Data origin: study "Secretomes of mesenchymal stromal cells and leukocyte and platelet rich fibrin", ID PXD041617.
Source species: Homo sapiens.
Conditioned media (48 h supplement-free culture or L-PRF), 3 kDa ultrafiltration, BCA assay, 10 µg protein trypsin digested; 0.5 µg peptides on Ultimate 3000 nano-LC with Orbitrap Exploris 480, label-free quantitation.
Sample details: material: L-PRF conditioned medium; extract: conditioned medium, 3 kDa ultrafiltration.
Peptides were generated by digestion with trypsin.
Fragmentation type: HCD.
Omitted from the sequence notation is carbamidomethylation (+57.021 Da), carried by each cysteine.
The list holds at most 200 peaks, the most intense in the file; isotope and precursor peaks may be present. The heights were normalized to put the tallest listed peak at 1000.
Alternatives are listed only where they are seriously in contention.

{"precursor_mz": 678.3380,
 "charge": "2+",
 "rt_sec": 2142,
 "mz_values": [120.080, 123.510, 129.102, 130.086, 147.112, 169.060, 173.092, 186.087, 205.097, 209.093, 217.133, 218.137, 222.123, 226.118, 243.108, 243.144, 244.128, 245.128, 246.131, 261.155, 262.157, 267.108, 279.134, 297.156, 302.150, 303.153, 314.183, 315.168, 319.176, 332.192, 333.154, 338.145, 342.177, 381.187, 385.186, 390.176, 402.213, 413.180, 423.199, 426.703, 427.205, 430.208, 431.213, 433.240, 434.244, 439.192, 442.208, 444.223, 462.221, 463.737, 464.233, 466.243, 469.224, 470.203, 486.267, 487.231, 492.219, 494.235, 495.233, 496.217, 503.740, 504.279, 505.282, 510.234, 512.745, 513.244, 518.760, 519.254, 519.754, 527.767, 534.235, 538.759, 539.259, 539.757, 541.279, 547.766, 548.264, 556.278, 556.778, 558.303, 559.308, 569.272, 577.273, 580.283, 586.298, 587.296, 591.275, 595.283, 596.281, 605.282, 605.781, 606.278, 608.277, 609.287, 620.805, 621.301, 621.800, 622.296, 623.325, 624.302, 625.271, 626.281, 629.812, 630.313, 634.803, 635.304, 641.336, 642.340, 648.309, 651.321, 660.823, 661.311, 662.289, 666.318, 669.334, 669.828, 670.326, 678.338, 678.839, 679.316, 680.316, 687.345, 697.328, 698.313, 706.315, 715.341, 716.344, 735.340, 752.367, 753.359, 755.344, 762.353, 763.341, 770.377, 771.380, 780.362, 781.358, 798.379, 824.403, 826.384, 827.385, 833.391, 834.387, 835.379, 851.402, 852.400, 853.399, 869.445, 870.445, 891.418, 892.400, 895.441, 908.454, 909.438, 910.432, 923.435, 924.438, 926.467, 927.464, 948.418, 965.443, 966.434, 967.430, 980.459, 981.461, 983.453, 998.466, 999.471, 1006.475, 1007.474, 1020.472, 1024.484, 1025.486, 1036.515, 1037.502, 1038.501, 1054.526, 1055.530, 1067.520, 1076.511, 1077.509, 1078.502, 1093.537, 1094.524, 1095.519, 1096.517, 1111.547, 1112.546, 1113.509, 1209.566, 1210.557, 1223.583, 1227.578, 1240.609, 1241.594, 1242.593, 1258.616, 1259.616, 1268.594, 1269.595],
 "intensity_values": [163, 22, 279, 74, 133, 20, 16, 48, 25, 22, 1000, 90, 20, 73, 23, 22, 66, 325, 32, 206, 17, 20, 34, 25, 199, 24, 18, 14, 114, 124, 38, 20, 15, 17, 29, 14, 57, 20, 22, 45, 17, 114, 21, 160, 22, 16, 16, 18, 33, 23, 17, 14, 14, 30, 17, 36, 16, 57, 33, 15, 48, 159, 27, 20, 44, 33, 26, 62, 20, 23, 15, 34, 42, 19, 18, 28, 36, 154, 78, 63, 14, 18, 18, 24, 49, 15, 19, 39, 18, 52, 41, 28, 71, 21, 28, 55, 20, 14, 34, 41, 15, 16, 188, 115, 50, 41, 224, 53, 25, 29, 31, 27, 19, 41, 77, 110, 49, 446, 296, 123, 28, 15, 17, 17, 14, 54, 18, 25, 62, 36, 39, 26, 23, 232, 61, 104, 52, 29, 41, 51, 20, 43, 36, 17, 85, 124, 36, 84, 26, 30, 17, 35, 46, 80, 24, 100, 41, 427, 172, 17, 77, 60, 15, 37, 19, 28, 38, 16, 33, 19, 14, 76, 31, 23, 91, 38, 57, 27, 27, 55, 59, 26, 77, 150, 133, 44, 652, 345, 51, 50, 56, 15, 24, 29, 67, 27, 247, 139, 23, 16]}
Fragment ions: y1 at 147.112; y2 at 261.155; y3 at 332.192; y4 at 433.240; y5 at 504.279; y6 at 641.336; y7 at 770.377; y8 at 869.445; y9 at 926.467; y9++ at 463.737; y10 at 1054.526; y10++ at 527.767; y11 at 1111.547; y11++ at 556.278; y12 at 1258.616; y12++ at 629.812; b2 at 245.128; b3 at 302.150; b4 at 430.208; b5 at 487.231; b6 at 586.298; b7 at 715.341; b8 at 852.400; b8++ at 426.703; b9 at 923.435; b9++ at 462.221; b10 at 1024.484; b10++ at 512.745; b11++ at 548.264; b12 at 1209.566; b12++ at 605.282; y1-H2O at 129.102; y1-NH3 at 130.086; y2-H2O at 243.144; y2-NH3 at 244.128; y3-H2O at 314.183; y3-NH3 at 315.168; y5-H2O at 486.267; y6-H2O at 623.325; y7-H2O at 752.367; y7-NH3 at 753.359; y9-H2O at 908.454; y9-NH3 at 909.438; y10-H2O at 1036.515; y10-NH3 at 1037.502; y10-H2O++ at 518.760; y10-NH3++ at 519.254; y11-H2O at 1093.537; y11-NH3 at 1094.524; y11-NH3++ at 547.766; y12-H2O at 1240.609; y12-NH3 at 1241.594; y12-H2O++ at 620.805; y12-NH3++ at 621.301; b4-NH3 at 413.180; b5-H2O at 469.224; b5-NH3 at 470.203; b6-NH3 at 569.272; b7-H2O at 697.328; b7-NH3 at 698.313; b8-NH3 at 835.379; b10-H2O at 1006.475; b10-H2O++ at 503.740; b11-H2O at 1077.509; b11-H2O++ at 539.259; a2 at 217.133; a4 at 402.213; a6 at 558.303; a7 at 687.345; a8 at 824.403; a9 at 895.441; p-H2O++ at 669.334; p-NH3++ at 669.828; p++ at 678.338; internal-AT at 173.092; internal-GQ at 186.087; internal-FG at 205.097; internal-GQG at 243.108; internal-EH at 267.108; internal-FGQ at 333.154; internal-EHA at 338.145; internal-GQGV at 342.177; internal-HATA at 381.187; internal-FGQG at 390.176; internal-GVEH at 423.199; internal-EHAT at 439.192; Imm-F at 120.080; a2 isotope at 218.137; b2 isotope at 246.131; y2 isotope at 262.157; b3 isotope at 303.153; b8++ isotope at 427.205; b4 isotope at 431.213; y4 isotope at 434.244; y5 isotope at 505.282; b10++ isotope at 513.244; y10-NH3++ isotope at 519.754; b11-H2O++ isotope at 539.757; y11++ isotope at 556.778; a6 isotope at 559.308; b6 isotope at 587.296; b12++ isotope at 605.781; b12++ 2nd isotope at 606.278; y12-NH3++ isotope at 621.800; y12-NH3++ 2nd isotope at 622.296; y12++ isotope at 630.313; y6 isotope at 642.340; p-NH3++ isotope at 670.326; p++ isotope at 678.839; b7 isotope at 716.344; y7 isotope at 771.380; b8 isotope at 853.399; y8 isotope at 870.445; b9 isotope at 924.438; y9 isotope at 927.464; b10-H2O isotope at 1007.474; b10 isotope at 1025.486; y10-NH3 isotope at 1038.501; y10 isotope at 1055.530; y11-NH3 isotope at 1095.519; y11-NH3 2nd isotope at 1096.517; y11 isotope at 1112.546; y12-NH3 isotope at 1242.593; y12 isotope at 1259.616
ID: PFGQGVEHATANK
Assignment confidence: 0.99
Calculated mass: 1354.6630 Da; Precursor error: -1.1 ppm; Share of listed intensity explained: 81%; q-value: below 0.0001; Protein: Thrombospondin-1 (THBS1, P07996); Location: 629-641; Organism: Homo sapiens; Precursor neutral mass: 1354.661 Da; Order taken from the database: none